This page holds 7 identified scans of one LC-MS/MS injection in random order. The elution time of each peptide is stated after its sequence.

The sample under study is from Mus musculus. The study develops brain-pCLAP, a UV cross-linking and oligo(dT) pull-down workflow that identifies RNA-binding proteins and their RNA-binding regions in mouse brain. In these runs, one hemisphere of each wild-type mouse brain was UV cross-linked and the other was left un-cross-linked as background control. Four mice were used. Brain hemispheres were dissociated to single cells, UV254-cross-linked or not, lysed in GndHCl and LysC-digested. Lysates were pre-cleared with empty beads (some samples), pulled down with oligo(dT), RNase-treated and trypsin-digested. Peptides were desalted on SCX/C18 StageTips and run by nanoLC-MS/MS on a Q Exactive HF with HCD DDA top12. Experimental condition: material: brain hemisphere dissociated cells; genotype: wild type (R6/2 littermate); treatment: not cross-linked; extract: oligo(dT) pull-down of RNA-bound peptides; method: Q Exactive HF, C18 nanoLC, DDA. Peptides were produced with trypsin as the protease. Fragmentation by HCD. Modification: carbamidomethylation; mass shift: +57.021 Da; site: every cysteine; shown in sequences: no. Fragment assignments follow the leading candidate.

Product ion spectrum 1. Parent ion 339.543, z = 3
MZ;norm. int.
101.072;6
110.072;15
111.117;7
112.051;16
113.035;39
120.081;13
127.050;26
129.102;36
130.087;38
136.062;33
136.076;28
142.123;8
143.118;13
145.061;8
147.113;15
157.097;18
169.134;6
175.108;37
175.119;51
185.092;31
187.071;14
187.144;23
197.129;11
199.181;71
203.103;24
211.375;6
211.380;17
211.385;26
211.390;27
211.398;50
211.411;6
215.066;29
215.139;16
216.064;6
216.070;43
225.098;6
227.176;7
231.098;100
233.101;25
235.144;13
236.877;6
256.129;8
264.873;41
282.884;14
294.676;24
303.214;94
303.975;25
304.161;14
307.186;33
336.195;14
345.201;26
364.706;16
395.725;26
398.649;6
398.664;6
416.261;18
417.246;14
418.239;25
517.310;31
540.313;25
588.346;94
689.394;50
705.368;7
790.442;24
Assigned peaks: 175.119 y1 +R, 303.214 y2 +K, 418.239 y3 +D, 517.310 y4 +V, 588.346 y5 +A, 294.676 y5++, 689.394 y6 +T, 345.201 y6++, 790.442 y7 +T, 395.725 y7++, 227.176 b2 +II, 336.195 y6-H2O++, 199.181 a2
Putative IDs:
1. IITTAVDKR (prob. 99%)
RT (min): 20.0

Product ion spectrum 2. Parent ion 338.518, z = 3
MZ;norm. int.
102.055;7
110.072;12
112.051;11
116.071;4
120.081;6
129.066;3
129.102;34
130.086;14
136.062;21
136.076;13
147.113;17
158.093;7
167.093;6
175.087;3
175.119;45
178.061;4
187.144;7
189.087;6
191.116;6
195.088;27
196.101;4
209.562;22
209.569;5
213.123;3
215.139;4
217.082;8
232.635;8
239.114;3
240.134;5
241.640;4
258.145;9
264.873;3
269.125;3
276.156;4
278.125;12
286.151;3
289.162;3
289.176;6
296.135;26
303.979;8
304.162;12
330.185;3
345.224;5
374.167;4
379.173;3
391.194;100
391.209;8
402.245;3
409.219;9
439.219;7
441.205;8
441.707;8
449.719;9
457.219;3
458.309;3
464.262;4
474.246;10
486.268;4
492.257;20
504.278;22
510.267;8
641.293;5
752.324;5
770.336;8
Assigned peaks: 175.119 y1 +R, 304.162 y2 +E, 391.194 y3 +S, 196.101 y3++, 504.278 y4 +L, 195.088 b2 +GH, 296.135 b3 +T, 409.219 b4 +L, 510.267 b5 +T, 158.093 y1-NH3, 286.151 y2-H2O, 374.167 y3-NH3, 486.268 y4-H2O, 278.125 b3-H2O, 391.209 b4-H2O, 492.257 b5-H2O, 167.093 a2, 187.144 TL-CO internal, 189.087 SE-CO internal, 215.139 TL internal, 217.082 SE internal, 239.114 HT internal, 102.055 imm. E, 110.072 imm. H
Putative IDs:
1. GHTLTLSER (prob. 99%)
RT (min): 22.3

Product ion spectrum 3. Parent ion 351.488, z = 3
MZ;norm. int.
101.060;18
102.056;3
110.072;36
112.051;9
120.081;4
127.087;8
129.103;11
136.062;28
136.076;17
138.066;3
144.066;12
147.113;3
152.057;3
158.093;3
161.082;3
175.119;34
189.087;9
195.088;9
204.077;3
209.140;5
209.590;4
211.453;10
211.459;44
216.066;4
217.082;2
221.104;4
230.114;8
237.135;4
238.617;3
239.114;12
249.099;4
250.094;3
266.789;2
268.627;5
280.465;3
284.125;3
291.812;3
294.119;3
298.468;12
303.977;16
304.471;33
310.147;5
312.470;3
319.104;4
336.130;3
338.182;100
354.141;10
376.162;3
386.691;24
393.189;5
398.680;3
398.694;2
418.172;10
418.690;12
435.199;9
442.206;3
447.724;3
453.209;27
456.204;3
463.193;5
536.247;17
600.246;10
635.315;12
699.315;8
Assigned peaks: 175.119 y1 +R, 338.182 y2 +Y, 699.315 y5 +VM[+15.9949]D, 418.690 y6++ +H, 217.082 b2 +DT, 354.141 b3 +H, 453.209 b4 +V, 600.246 b5 +M[+15.9949], 158.093 y1-NH3, 161.082 y2-NH3++, 536.247 y4-CH4SO, 635.315 y5-CH4SO, 386.691 y6-CH4SO++, 336.130 b3-H2O, 435.199 b4-H2O, 189.087 a2, 209.140 HV-CO internal, 221.104 TH-H2O internal, 237.135 HV internal, 239.114 TH internal, 110.072 imm. H, 136.076 imm. Y
Putative IDs:
1. DTHVM[+15.9949]DYR (prob. 99%)
RT (min): 15.2

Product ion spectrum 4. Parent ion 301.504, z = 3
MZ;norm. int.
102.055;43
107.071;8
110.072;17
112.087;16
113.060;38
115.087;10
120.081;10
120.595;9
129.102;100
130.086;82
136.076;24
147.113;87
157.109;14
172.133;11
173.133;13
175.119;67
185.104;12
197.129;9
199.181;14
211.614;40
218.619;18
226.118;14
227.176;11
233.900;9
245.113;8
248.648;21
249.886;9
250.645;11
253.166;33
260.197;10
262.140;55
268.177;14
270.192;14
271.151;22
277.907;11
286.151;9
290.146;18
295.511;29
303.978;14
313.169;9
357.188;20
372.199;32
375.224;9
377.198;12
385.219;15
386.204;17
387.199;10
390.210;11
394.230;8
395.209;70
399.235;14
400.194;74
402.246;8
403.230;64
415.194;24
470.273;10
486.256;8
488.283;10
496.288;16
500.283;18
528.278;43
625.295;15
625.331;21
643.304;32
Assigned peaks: 147.113 y1 +K, 262.140 y2 +D, 375.224 y3 +I, 395.209 y6++ +REE, 270.192 b2 +IR, 399.235 b3 +E, 528.278 b4 +E, 129.102 y1-H2O, 130.086 y1-NH3, 245.113 y2-NH3, 486.256 y4-H2O, 386.204 y6-H2O++, 253.166 b2-NH3, 500.283 a4, 415.194 REE internal, 102.055 imm. E, 112.087 imm. R-NH3
Putative IDs:
1. IREEIDK (prob. 90%)
RT (min): 13.9

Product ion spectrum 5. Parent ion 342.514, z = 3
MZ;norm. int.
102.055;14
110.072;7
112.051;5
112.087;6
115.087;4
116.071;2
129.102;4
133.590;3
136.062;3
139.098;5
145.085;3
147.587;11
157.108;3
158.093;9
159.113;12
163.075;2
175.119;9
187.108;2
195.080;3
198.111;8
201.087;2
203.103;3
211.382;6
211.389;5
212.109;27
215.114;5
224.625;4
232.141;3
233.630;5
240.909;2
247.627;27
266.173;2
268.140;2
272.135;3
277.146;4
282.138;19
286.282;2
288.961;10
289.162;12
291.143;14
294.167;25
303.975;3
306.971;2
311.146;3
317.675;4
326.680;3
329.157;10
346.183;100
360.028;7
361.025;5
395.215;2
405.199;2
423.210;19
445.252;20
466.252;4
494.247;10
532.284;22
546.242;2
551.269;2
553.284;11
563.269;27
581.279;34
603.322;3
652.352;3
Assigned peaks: 175.119 y1 +R, 232.141 y2 +G, 289.162 y3 +G, 145.085 y3++, 346.183 y4 +G, 445.252 y5 +V, 532.284 y6 +S, 603.322 y7 +A, 294.167 b2 +RH, 147.587 b2++, 423.210 b3 +E, 212.109 b3++, 494.247 b4 +A, 247.627 b4++, 581.279 b5 +S, 291.143 b5++, 157.108 y1-H2O, 158.093 y1-NH3, 215.114 y2-NH3, 272.135 y3-NH3, 329.157 y4-NH3, 405.199 b3-H2O, 203.103 b3-H2O++, 563.269 b5-H2O, 282.138 b5-H2O++, 266.173 a2, 395.215 a3, 466.252 a4, 553.284 a5, 159.113 SV-CO internal, 187.108 SV internal, 201.087 EA internal, 102.055 imm. E, 110.072 imm. H, 112.087 imm. R-NH3
Putative IDs:
1. RHEASVGGGR (prob. 99%)
RT (min): 5.7

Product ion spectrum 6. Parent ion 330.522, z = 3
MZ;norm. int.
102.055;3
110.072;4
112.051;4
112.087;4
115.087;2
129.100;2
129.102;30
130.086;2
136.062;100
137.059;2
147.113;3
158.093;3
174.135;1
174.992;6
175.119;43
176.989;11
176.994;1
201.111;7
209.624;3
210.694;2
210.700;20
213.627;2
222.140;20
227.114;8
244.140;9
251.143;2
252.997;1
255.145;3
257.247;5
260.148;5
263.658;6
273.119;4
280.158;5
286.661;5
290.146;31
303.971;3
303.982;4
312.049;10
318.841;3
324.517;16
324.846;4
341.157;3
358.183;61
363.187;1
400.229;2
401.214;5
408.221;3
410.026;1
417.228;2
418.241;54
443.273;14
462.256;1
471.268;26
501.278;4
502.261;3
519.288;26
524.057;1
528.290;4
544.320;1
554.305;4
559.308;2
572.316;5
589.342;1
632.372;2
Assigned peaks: 175.119 y1 +R, 290.146 y2 +D, 418.241 y3 +K, 209.624 y3++, 519.288 y4 +T, 260.148 y4++, 632.372 y5 +L, 244.140 b2 +SR, 358.183 b3 +N, 471.268 b4 +L, 572.316 b5 +T, 286.661 b5++, 408.221 b7++ +KD, 158.093 y1-NH3, 273.119 y2-NH3, 400.229 y3-H2O, 401.214 y3-NH3, 201.111 y3-NH3++, 501.278 y4-H2O, 502.261 y4-NH3, 251.143 y4-H2O++, 227.114 b2-NH3, 341.157 b3-NH3, 554.305 b5-H2O, 443.273 a4, 544.320 a5, 324.517 parent-H2O+++, 324.846 parent-NH3+++, 112.087 imm. R-NH3
Putative IDs:
1. SRNLTKDR (prob. 99%)
RT (min): 5.9

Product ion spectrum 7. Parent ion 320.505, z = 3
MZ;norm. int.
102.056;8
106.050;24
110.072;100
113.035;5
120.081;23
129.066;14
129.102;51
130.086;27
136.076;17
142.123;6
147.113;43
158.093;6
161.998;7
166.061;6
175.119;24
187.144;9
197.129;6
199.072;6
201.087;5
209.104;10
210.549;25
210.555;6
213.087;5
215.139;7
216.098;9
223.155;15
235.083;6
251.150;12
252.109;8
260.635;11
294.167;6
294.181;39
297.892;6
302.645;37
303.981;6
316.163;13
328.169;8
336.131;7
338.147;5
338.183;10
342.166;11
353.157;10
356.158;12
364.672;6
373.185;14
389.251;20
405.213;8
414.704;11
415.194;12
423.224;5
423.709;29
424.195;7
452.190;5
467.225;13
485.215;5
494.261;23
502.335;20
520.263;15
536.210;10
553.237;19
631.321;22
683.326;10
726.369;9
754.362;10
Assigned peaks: 147.113 y1 +K, 294.181 y2 +F, 423.224 y3 +E, 494.261 y4 +A, 631.321 y5 +H, 316.163 y5++, 373.185 y6++ +N, 423.709 y7++ +T, 215.139 b2 +LT, 129.102 y1-H2O, 130.086 y1-NH3, 405.213 y3-H2O, 364.672 y6-NH3++, 414.704 y7-H2O++, 415.194 y7-NH3++, 197.129 b2-H2O, 187.144 a2, 201.087 AE internal, 209.104 HA internal, 216.098 TN internal, 252.109 NH internal, 338.147 HAE internal, 353.157 TNH internal, 424.195 TNHA internal, 452.190 NHAE internal, 485.215 HAEF internal, 102.056 imm. E, 110.072 imm. H, 120.081 imm. F
Putative IDs:
1. LTNHAEFK (prob. 99%)
RT (min): 14.9